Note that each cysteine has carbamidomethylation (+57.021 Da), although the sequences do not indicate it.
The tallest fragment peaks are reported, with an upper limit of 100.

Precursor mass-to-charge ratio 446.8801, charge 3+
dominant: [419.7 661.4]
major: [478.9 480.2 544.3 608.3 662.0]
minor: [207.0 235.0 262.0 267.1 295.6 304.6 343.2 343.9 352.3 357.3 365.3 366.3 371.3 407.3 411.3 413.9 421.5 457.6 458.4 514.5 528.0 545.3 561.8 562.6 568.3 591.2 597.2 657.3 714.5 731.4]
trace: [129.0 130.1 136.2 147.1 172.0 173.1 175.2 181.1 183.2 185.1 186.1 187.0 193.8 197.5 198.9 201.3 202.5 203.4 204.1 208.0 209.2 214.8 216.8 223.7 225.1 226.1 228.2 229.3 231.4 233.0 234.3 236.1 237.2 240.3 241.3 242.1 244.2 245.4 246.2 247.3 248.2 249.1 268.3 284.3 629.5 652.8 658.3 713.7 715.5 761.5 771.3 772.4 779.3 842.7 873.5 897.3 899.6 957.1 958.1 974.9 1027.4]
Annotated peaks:
y1: 147.1
y3: 365.3
y4: 480.2
y5: 608.3
y5(2+): 304.6
y6: 771.3
y8(2+): 528.0
b4: 568.3
b5: 731.4
y1-18: 129.0
y5-17: 591.2
b2-18: 267.1
b5-18(2+): 357.3
b6-18(2+): 421.5
b8-18(2+): 514.5
b7-18(2+) or y7(2+): 478.9
imm. Y: 136.2
y6 iso1: 772.4
Candidate peptides:
1. QRPWYQDAM(+15.99)K (0.99)
Mods: oxidation on M9
Elemental formula: C59H87N17O17S
Calculated monoisotopic mass: 1337.6187 Da
Mass error: -0.1 ppm
Source protein: Methyl-accepting chemotaxis protein McpB (mcpB, P39215)

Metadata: Species of origin: Bacillus subtilis subsp. subtilis str. 168. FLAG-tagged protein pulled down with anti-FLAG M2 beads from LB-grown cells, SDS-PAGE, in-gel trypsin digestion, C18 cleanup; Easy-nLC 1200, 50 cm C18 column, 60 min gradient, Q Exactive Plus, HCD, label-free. Recorded for this sample: strain: 168; material: cells; medium: LB; extract: anti-FLAG affinity pull-down, in-gel tryptic digest. The protease here was trypsin. MS/MS acquired on Q Exactive Plus. Fragment m/z values are accurate only to about 0.5.